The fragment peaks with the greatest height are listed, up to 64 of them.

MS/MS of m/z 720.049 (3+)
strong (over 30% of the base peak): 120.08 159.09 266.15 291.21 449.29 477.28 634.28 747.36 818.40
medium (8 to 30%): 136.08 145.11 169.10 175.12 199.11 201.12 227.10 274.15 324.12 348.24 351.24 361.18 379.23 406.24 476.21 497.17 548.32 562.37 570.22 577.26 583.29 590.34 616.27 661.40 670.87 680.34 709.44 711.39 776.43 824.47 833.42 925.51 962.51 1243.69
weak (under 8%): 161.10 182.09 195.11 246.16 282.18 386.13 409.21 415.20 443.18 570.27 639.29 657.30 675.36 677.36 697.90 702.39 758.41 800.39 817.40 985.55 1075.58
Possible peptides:
1. (itraq4)-ESDTGLAPPALWDLAADK(itraq4)	firm, 99%
Mods: an iTRAQ 4-plex tag on the N-terminus and an iTRAQ 4-plex tag on K18
Formula: C91[13C]6H152N22[15N]2O31
Backbone bonds with an ion: 16 of 17
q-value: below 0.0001
Source protein: 26S proteasome regulatory subunit 7 (Psmc2, P46471)
Residues: 67-84
Organism: Mus musculus
Observed mass: 2157.125 Da
Order not fixed by the main ion series: P9-A10
What each peak is: cleaved tag (145.11); Imm-W (159.09); internal AP (169.10); y2-NH3++ (195.11); a1 (246.16); y4-NH3++ (266.15); b1 (274.15); internal LAP (282.18); y1 (291.21); b2 (361.18); internal LAPP (379.23); y2 (406.24); internal LWD (415.20); b3 (476.21); y3 (477.28); y4 (548.32); b4 (577.26); internal PALWD (583.29); b5-H2O (616.27); b5 (634.28); y5 (661.40); y11++ (670.87); internal PPALWD (680.34); b6 (747.36); y6-H2O (758.41); y6 (776.43); b7-H2O (800.39); b7 (818.40); y7 (962.51); y8 (1075.58); y10 (1243.69)

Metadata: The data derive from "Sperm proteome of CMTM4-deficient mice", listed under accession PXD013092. Taxon: Mus musculus. Sample details: material: sperm; itraq mix: Cmtm4 knockout and wild type. Enzymatic digestion was performed using trypsin. Acquired on Q Exactive.